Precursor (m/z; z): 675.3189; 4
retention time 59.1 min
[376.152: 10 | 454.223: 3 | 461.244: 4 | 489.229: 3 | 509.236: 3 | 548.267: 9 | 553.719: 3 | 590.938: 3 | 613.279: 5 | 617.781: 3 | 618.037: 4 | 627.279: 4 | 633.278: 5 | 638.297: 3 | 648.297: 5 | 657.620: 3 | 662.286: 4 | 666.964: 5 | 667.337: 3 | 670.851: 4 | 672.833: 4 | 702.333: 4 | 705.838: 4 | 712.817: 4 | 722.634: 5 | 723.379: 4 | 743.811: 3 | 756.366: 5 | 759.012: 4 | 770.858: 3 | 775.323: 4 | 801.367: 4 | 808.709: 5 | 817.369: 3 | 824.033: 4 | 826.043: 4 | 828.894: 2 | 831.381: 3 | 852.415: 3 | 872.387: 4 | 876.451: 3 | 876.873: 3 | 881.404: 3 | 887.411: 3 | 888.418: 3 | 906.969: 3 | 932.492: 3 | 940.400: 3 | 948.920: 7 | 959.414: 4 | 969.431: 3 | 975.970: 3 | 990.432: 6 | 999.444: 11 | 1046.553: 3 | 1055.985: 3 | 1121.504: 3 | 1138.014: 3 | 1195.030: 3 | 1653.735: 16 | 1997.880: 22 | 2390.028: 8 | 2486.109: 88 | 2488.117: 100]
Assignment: IVPDYLTQDNEHC(+57.02)LIMHADGAGTK
Assignment confidence: high, 90%
Not ruled out: none in contention
Mods: carbamidomethylation on C13 | Precursor error: -2.3 ppm | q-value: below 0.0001 | Protein match: Phosphoribosylformylglycinamidine cyclo-ligase (SAMN05444388_105101, A0A1M5NRL6) | Residues: 40-63 | Species: Flavobacterium johnsoniae | Order not fixed by the main ion series: I1-V2, D4-Y5, Q8-D9, N10-E11, H12-I15, H17-A18, D19-K24
Peak labels:
548.267  y6
756.366  y8
887.411  y9
705.838  y13(2+)
1653.735  y15
948.920  y17(2+)
1997.880  y18
999.444  y18(2+)
1055.985  y19(2+)
1195.030  y21(2+)
2486.109  y22
940.400  y17-NH3(2+)
990.432  y18-H2O(2+)
376.152  internal PDY
888.418  y9 13C

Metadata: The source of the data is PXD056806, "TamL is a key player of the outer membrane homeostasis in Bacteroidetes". Species: Flavobacterium johnsoniae. Conditions of this sample: medium: CYE medium. Proteins were digested with trypsin. Analysis was carried out on timsTOF Pro.